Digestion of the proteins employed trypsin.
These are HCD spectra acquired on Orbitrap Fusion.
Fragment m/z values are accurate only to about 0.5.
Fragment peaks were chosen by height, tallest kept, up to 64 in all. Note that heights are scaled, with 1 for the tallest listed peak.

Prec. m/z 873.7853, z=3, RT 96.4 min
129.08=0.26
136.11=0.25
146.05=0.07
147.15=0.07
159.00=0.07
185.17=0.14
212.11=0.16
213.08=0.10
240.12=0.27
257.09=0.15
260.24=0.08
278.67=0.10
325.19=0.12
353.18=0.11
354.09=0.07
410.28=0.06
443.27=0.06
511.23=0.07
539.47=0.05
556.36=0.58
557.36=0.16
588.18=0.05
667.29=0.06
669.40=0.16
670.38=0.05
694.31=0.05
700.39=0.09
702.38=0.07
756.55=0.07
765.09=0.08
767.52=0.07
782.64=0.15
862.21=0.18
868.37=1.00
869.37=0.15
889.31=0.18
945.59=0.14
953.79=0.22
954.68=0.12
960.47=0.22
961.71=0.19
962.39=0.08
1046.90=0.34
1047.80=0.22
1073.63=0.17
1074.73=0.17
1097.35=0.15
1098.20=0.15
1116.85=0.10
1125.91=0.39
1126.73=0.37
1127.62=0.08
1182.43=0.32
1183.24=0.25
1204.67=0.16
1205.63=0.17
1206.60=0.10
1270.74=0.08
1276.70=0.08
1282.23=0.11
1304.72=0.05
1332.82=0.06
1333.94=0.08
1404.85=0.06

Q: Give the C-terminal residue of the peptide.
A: K = lysine.

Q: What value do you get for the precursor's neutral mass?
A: With 1.00728 as the proton mass, (m/z − 1.00728) × 3 = 2618.334 Da.

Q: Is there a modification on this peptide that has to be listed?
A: No modifications to list.

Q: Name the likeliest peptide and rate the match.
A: {"QQLGTSVELEMAKMLEENTNILK": 0.99}

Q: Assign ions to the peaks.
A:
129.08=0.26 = y1-H2O or b2 2+
136.11=0.25 = unknown
146.05=0.07 = unknown
147.15=0.07 = unknown
159.00=0.07 = unknown
185.17=0.14 = unknown
212.11=0.16 = unknown
213.08=0.10 = unknown
240.12=0.27 = b2-NH3
257.09=0.15 = b2
260.24=0.08 = y2
278.67=0.10 = unknown
325.19=0.12 = unknown
353.18=0.11 = b3-NH3
354.09=0.07 = unknown
410.28=0.06 = b4-NH3
443.27=0.06 = unknown
511.23=0.07 = b5-NH3
539.47=0.05 = unknown
556.36=0.58 = unknown
557.36=0.16 = unknown
588.18=0.05 = y5
667.29=0.06 = y11 2+
669.40=0.16 = y17 3+
670.38=0.05 = unknown
694.31=0.05 = unknown
700.39=0.09 = unknown
702.38=0.07 = unknown
756.55=0.07 = unknown
765.09=0.08 = b14-H2O 2+
767.52=0.07 = unknown
782.64=0.15 = unknown
862.21=0.18 = unknown
868.37=1.00 = unknown
869.37=0.15 = unknown
889.31=0.18 = y15 2+
945.59=0.14 = unknown
953.79=0.22 = y16 2+
954.68=0.12 = unknown
960.47=0.22 = y8
961.71=0.19 = unknown
962.39=0.08 = unknown
1046.90=0.34 = y18 2+
1047.80=0.22 = unknown
1073.63=0.17 = y9
1074.73=0.17 = unknown
1097.35=0.15 = y19 2+
1098.20=0.15 = unknown
1116.85=0.10 = unknown
1125.91=0.39 = y20 2+
1126.73=0.37 = unknown
1127.62=0.08 = unknown
1182.43=0.32 = y21 2+
1183.24=0.25 = unknown
1204.67=0.16 = y10
1205.63=0.17 = unknown
1206.60=0.10 = unknown
1270.74=0.08 = b12-NH3
1276.70=0.08 = unknown
1282.23=0.11 = unknown
1304.72=0.05 = unknown
1332.82=0.06 = y11
1333.94=0.08 = unknown
1404.85=0.06 = unknown

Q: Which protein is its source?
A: Tropomodulin-3 (Tmod3, Q9JHJ0), residues 295 to 317.